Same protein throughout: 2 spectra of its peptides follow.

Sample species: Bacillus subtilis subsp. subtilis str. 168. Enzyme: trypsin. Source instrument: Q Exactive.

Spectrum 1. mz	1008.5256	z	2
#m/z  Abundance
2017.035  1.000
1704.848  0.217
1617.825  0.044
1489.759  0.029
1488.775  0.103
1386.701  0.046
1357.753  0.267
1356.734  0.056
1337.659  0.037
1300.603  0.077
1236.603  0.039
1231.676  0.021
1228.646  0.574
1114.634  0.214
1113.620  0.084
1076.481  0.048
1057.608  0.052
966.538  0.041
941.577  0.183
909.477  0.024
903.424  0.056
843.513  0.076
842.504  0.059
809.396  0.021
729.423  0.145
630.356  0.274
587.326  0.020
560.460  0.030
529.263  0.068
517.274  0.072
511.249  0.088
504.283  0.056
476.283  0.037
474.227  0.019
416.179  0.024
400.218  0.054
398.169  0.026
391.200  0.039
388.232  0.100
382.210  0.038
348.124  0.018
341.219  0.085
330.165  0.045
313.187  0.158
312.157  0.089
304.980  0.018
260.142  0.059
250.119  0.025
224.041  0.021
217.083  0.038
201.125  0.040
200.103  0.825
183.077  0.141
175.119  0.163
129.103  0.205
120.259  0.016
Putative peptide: AQISEMKDGDVLVLENVR
Match confidence: almost certain
Alternatives: nothing close
Annotation: 175.119 is y1, 183.077 is b2-NH3, 200.103 is b2, 201.125 is IS internal, 217.083 is SE internal, 260.142 is MK internal, 312.157 is ISE-H2O internal, 313.187 is b3, 330.165 is ISE internal, 348.124 is SEM internal, 382.210 is b4-H2O, 388.232 is y3, 400.218 is b4, 416.179 is KDGD internal, 511.249 is b5-H2O, 517.274 is y4, 529.263 is b5, 630.356 is y5, 729.423 is y6, 842.504 is y7, 903.424 is b8, 941.577 is y8, 1113.620 is y10, 1228.646 is y11, 1356.734 is y12, 1386.701 is b13

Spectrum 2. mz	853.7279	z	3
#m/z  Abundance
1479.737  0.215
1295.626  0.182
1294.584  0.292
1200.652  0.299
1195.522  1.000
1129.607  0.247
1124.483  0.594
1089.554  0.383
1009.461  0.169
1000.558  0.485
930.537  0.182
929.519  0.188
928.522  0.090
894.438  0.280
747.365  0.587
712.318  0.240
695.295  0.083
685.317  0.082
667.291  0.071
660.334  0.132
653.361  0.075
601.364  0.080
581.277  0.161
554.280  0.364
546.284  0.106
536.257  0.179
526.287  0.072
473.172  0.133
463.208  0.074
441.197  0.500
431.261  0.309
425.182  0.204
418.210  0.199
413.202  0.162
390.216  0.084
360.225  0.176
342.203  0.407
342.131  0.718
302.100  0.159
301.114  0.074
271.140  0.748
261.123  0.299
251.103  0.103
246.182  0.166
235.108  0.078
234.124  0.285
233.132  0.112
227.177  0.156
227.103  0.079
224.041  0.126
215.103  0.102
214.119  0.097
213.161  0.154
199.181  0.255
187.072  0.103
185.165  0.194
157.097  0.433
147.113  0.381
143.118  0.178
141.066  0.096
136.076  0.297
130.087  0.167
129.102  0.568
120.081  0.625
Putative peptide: GVNFYMPEDVLVADDFSNDANVK
Match confidence: almost certain
Alternatives: nothing close
Annotation: 120.081 is immonium F, 129.102 is a2, 130.087 is y1-NH3, 136.076 is immonium Y, 147.113 is y1, 157.097 is b2, 185.165 is VL-CO internal, 187.072 is AD internal, 213.161 is VL internal, 214.119 is VN internal, 215.103 is DV internal, 227.103 is PE internal, 235.108 is FS internal, 246.182 is y2, 271.140 is b3, 301.114 is NDA internal, 302.100 is ADD internal, 342.131 is PED internal, 360.225 is y3, 390.216 is a4, 418.210 is b4, 425.182 is NFY internal, 431.261 is y4, 441.197 is PEDV internal, 473.172 is MPED internal, 546.284 is y5, 554.280 is PEDVL internal, 581.277 is b5, 660.334 is y6, 695.295 is b6-NH3, 712.318 is b6, 747.365 is y7, 894.438 is y8, 1009.461 is y9, 1124.483 is y10, 1195.522 is y11, 1294.584 is y12

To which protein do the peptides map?
Phosphoglycerate kinase (pgk, P40924).

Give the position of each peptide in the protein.
AQISEMKDGDVLVLENVR (101-118), GVNFYMPEDVLVADDFSNDANVK (257-279).

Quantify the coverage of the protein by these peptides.
Covered residues: 41/394 (10%).